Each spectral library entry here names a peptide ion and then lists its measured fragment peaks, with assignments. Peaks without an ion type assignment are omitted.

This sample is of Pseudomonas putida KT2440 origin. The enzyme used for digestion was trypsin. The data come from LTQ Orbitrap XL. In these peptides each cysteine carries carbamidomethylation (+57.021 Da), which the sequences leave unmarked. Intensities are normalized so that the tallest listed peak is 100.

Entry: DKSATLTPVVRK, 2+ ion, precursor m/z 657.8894
129.1021[100] <y1-H2O>; 147.1128[4] <y1>; 226.1181[33] <b2-H2O>; 244.1301[23] <b2>;
331.1621[4] <b3>; 598.4047[25] <y5>; 648.8804[9] <p-H2O++>; 699.4470[10] <y6>;
812.5341[14] <y7>; 913.5848[24] <y8>; 1071.6429[37] <y10>
Match probability: 99%